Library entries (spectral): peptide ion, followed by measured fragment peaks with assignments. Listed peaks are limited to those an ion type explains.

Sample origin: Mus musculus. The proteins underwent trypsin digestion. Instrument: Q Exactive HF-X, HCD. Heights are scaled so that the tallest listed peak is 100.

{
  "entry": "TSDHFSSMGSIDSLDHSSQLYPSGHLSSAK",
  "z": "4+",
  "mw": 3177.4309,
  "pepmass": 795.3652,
  "mz_values": [883.462,1010.419,442.235,1066.962,786.412,588.242,865.457,946.394,699.379,441.173,1148.500,392.214,505.298,937.387,950.367,492.256,523.767,1580.666,1265.517,893.340,413.179,560.247,642.355,579.292,379.172,393.709,1334.530,253.093,229.118,225.097],
  "intensity_values": [100,32,30,24,14,9,7,7,7,6,6,6,5,5,5,5,5,4,4,4,4,3,3,3,2,2,1,1,1,1],
  "label": ["y9","b19^2","y9^2","b20^2","y8","b5","y9-H2O","b18^2","y7","b4","b21^2","y4","y5","b18-H2O^2","b9","int(PSGHL)","y10^2","b15","b12","b8","a4","a5","y6","int(PSGHLS)","int(PSGH)","y8^2","b13-H2O","int(DH)","int(ID)","int(HS)"]
}
Reliability: 99%

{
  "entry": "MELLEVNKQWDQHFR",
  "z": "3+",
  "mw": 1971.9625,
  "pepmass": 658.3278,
  "mz_values": [261.090,233.096,175.119,888.410,587.306,1016.467,800.405,856.946,743.864,374.174,702.331,243.133,679.340,215.139,735.354,322.188,459.249,159.092,1258.608,921.467,356.218,734.860,572.785,1144.576,570.279,1357.672,1486.727,1241.572],
  "intensity_values": [100,71,49,43,39,38,32,32,31,30,27,26,24,19,17,16,15,15,14,14,14,11,9,9,6,4,3,3],
  "label": ["b2","a2","y1","y6","y4","y7","y12^2","y13^2","y11^2","b3","y5","int(EL)","y10^2","int(EL-CO)","y11-NH3^2","y2","y3","immonium W","y9","y14^2","int(ELL)","y11-H2O^2","y8^2","y8","y4-NH3","y10","y11","y9-NH3"]
}
Reliability: 99%

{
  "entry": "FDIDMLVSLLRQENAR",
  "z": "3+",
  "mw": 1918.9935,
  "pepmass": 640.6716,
  "mz_values": [772.913,829.455,715.400,263.102,886.967,649.879,235.107,593.337,201.123,543.803,173.128,175.119,229.117,1069.568,360.157,247.075,344.145,360.197,491.212,1168.642,617.300,183.113,982.533],
  "intensity_values": [100,78,58,44,44,41,34,33,19,14,12,12,10,9,8,7,7,6,6,5,5,3,3],
  "label": ["y13^2","y14^2","y12^2","b2","y15^2","y11^2","a2","y10^2","int(SL)","y9^2","int(SL-CO)","y1","int(DI)","y9-NH3","int(IDM)","int(DM)","int(DID)","y3","b4","y10-NH3","y5","int(SL-H2O)","y8-NH3"]
}
Reliability: 99%